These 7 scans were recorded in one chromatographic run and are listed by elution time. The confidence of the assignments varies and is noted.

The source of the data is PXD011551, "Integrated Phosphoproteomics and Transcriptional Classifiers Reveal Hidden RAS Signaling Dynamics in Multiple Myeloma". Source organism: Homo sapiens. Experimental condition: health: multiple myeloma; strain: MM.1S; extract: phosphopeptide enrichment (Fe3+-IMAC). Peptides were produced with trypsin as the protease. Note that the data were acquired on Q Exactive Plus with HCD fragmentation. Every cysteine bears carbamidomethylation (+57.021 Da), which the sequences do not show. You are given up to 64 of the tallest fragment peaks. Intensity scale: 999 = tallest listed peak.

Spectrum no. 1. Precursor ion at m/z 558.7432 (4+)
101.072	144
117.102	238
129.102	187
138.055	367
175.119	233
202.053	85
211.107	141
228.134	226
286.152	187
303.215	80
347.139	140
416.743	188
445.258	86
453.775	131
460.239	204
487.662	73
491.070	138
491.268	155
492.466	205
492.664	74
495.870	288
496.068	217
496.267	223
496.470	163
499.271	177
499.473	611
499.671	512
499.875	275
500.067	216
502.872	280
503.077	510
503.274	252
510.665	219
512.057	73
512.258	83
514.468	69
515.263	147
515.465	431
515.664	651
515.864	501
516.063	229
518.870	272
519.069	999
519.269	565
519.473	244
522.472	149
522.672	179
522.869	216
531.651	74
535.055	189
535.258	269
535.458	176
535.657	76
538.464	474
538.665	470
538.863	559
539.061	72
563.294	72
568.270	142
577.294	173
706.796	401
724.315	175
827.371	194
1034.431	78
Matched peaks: 175.119 (y(1) +R), 303.215 (y(2) +K), 1034.431 (y(8)), 515.864 (y(12)+++), 228.134 (b(2) +VQ), 724.315 (y(12)-H3PO4++), 211.107 (b(2)-NH3), 101.072 (Q immonium)
Interpretation: VQAM(+15.99)QIS(+79.97)SEKEEDDNEKR
Assignment confidence: weak
Runners-up: VQAM(+15.99)QISS(+79.97)EKEEDDNEKR (very weak)
Positional isomers that this scan does not fully resolve.

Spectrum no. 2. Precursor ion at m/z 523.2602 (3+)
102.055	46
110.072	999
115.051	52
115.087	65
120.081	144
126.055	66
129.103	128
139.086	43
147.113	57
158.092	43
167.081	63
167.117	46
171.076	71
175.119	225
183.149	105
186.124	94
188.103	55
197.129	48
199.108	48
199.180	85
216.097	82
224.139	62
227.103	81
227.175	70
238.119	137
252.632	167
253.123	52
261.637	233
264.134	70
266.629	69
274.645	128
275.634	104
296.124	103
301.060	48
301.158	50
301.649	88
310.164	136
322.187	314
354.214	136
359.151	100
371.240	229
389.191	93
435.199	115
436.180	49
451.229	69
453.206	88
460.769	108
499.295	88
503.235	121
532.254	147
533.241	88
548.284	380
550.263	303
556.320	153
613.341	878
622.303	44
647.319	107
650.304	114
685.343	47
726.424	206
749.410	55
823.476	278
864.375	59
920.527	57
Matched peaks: 175.119 (y(1) +R), 371.240 (y(3) +PV), 186.124 (y(3)++), 499.295 (y(5) +GA), 556.320 (y(6) +G), 613.341 (y(7) +G), 726.424 (y(8) +L), 823.476 (y(9) +P), 920.527 (y(10) +P), 460.769 (y(10)++), 216.097 (b(2) +QS), 158.092 (y(1)-NH3), 354.214 (y(3)-NH3), 296.124 (b(3)-NH3), 453.206 (b(5)-H3PO4), 550.263 (b(6)-H3PO4), 647.319 (b(7)-H3PO4), 188.103 (a(2))
Interpretation: QSPAS(+79.97)PPPLGGGAPVR
Assignment confidence: very strong

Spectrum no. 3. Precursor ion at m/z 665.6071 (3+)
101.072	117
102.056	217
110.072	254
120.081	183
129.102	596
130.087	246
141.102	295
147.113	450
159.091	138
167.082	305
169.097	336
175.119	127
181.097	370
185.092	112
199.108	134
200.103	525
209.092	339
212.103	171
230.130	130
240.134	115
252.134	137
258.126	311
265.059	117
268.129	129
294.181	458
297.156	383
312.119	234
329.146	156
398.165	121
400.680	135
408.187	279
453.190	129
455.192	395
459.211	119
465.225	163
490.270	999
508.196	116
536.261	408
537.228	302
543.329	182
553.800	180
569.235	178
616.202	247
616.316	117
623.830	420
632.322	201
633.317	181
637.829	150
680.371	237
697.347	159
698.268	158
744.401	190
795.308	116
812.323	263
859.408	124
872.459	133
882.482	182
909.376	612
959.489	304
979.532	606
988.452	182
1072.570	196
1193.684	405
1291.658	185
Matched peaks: 147.113 (y(1) +K), 294.181 (y(2) +F), 569.235 (y(4) +CD), 812.323 (y(6) +NE), 909.376 (y(7) +P), 455.192 (y(7)++), 169.097 (b(2) +AP), 129.102 (y(1)-H2O), 130.087 (y(1)-NH3), 536.261 (b(5)-H3PO4), 633.317 (b(6)-H3PO4), 859.408 (b(8)-H3PO4), 988.452 (b(9)-H3PO4), 141.102 (a(2)), 616.202 (int(PNECD)), 102.056 (E immonium), 110.072 (H immonium), 120.081 (F immonium)
Interpretation: APFHT(+79.97)PPEEPNECDFK
Assignment confidence: very strong

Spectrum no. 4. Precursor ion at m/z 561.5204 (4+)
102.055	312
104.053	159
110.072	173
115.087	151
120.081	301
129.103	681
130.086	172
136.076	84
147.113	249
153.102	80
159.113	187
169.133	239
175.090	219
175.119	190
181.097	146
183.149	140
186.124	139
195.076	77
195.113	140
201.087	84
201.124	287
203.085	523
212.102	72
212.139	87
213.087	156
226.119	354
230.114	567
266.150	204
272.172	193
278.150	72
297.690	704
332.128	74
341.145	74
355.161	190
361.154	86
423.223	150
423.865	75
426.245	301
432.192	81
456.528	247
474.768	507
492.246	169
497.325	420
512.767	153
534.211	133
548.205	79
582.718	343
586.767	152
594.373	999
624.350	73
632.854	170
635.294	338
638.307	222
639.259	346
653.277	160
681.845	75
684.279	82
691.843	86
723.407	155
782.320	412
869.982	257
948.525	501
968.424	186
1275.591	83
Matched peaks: 147.113 (y(1) +K), 423.223 (y(3) +FE), 653.277 (y(5) +DD), 782.320 (y(6) +E), 968.424 (y(8) +SV), 638.307 (y(11)++ +PPL), 681.845 (b(13)++), 129.103 (y(1)-H2O), 130.086 (y(1)-NH3), 432.192 (y(7)-H2O++), 426.245 (b(4)-H3PO4), 632.854 (b(13)-H3PO4++), 102.055 (E immonium), 120.081 (F immonium)
Interpretation: RLS(+79.97)SASTGKPPLSVEDDFEK
Assignment confidence: very weak
Runners-up: RLSSAS(+79.97)TGKPPLSVEDDFEK (very weak); RLSS(+79.97)ASTGKPPLSVEDDFEK (very weak); RLSSAST(+79.97)GKPPLSVEDDFEK (very weak)
Positional isomers that this scan does not fully resolve.

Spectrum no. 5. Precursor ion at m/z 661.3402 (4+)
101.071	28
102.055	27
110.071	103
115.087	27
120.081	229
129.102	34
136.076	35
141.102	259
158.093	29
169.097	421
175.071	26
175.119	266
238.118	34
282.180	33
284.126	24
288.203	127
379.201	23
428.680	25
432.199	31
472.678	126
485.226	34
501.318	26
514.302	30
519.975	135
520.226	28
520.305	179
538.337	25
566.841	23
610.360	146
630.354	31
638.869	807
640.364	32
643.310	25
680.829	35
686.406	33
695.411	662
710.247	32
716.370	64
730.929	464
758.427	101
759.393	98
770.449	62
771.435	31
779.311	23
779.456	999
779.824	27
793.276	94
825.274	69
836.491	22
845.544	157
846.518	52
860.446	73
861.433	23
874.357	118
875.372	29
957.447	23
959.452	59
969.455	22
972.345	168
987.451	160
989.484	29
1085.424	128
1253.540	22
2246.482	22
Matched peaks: 175.119 (y(1) +R), 538.337 (y(4) +IIH), 845.544 (y(7) +PPI), 501.318 (y(8)++ +R), 566.841 (y(9)++ +M), 610.360 (y(10)++ +S), 638.869 (y(11)++ +G), 695.411 (y(12)++ +L), 730.929 (y(13)++ +A), 779.456 (y(14)++ +P), 519.975 (y(14)+++), 758.427 (y(20)+++), 710.247 (b(6)), 825.274 (b(7) +D), 972.345 (b(8) +F), 1085.424 (b(9) +L), 1253.540 (b(11) +PA), 158.093 (y(1)-NH3), 630.354 (y(11)-NH3++), 686.406 (y(12)-H2O++), 770.449 (y(14)-H2O++), 874.357 (b(8)-H3PO4), 987.451 (b(9)-H3PO4), 175.071 (a(2)), 141.102 (int(PA-CO)), 169.097 (int(PA)), 282.180 (int(LPA)), 432.199 (int(GSMR)), 716.370 (int(PSRDFL)), 110.071 (H immonium), 120.081 (F immonium), 520.305 (y(14)+++ isotope)
Interpretation: DSS(+79.97)PSRDFLPALGSMRPPIIIHR
Assignment confidence: weak
Runners-up: DS(+79.97)SPSRDFLPALGSMRPPIIIHR (very weak); DSSPS(+79.97)RDFLPALGSMRPPIIIHR (very weak)
Positional isomers that this scan does not fully resolve.

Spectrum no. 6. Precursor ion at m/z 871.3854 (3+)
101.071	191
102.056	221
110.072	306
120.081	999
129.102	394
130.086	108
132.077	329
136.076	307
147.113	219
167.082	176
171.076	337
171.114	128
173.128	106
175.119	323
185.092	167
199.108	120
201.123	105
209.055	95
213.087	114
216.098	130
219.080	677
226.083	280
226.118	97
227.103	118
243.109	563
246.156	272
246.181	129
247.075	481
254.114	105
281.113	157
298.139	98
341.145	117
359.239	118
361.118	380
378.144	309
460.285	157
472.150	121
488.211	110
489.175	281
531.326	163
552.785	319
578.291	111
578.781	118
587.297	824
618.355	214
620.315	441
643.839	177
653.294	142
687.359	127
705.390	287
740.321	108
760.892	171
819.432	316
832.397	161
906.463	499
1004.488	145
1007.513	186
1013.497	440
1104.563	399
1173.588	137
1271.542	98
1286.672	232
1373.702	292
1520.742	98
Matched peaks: 175.119 (y(1) +R), 246.156 (y(2) +A), 359.239 (y(3) +I), 460.285 (y(4) +T), 531.326 (y(5) +A), 618.355 (y(6) +S), 705.390 (y(7) +S), 819.432 (y(8) +N), 906.463 (y(9) +S), 1007.513 (y(10) +T), 1104.563 (y(11) +P), 552.785 (y(11)++), 247.075 (b(2) +DM), 361.118 (b(3) +N), 489.175 (b(4) +Q), 1173.588 (y(12)-H3PO4), 587.297 (y(12)-H3PO4++), 1286.672 (y(13)-H3PO4), 643.839 (y(13)-H3PO4++), 1373.702 (y(14)-H3PO4), 687.359 (y(14)-H3PO4++), 760.892 (y(15)-H3PO4++), 1013.497 (y(20)-H3PO4++), 472.150 (b(4)-NH3), 219.080 (a(2)), 167.082 (int(PS-H2O)), 171.114 (int(PT-CO)), 173.128 (int(SI-CO)), 185.092 (int(PS)), 199.108 (int(PT)), 201.123 (int(SI)), 226.118 (int(QP)), 243.109 (int(NQ)), 378.144 (int(IS(+79.97)P)), 653.294 (int(PSSSFF)), 101.071 (Q immonium), 120.081 (F immonium)
Interpretation: DMNQPSSSFFSIS(+79.97)PTSNSSATIAR
Assignment confidence: very strong

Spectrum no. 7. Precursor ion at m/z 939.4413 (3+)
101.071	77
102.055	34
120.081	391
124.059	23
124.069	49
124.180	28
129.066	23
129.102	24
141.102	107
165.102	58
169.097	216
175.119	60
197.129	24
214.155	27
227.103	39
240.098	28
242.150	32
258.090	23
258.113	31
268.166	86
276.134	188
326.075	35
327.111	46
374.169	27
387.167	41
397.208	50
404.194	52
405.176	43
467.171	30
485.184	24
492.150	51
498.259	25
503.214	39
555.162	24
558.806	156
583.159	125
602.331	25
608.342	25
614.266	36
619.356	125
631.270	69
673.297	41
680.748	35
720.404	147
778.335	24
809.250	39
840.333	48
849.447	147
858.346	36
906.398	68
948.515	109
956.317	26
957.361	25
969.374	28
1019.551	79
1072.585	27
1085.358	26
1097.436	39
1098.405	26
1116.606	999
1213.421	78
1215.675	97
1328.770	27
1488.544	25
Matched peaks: 175.119 (y(1) +R), 619.356 (y(5)), 720.404 (y(6) +T), 849.447 (y(7) +E), 948.515 (y(8) +V), 1019.551 (y(9) +A), 1116.606 (y(10) +P), 558.806 (y(10)++), 1215.675 (y(11) +V), 608.342 (y(11)++), 326.075 (b(3) +ASS(+79.97)), 583.159 (b(5) +PC), 809.250 (b(7) +PE), 956.317 (b(8) +F), 1085.358 (b(9) +E), 1213.421 (b(10) +Q), 1488.544 (b(12) +FQ), 602.331 (y(5)-NH3), 485.184 (b(5)-H3PO4), 858.346 (b(8)-H3PO4), 555.162 (a(5)), 141.102 (int(PA-CO)), 169.097 (int(PA)), 197.129 (int(VP)), 214.155 (int(QI-CO)), 227.103 (int(PE)), 242.150 (int(QI)), 258.090 (int(PC)), 268.166 (int(VPA)), 276.134 (int(QF)), 374.169 (int(PEF)), 387.167 (int(FEQ-H2O)), 397.208 (int(PAVE)), 404.194 (int(QFQ)), 405.176 (int(FEQ)), 498.259 (int(PAVET)), 503.214 (int(PEFE)), 631.270 (int(PEFEQ)), 778.335 (int(PEFEQF)), 101.071 (Q immonium), 102.055 (E immonium), 120.081 (F immonium)
Interpretation: ASS(+79.97)PCPEFEQFQIVPAVETPYLAR
Assignment confidence: moderate
Runners-up: AS(+79.97)SPCPEFEQFQIVPAVETPYLAR (very weak)
Positional isomers that this scan does not fully resolve.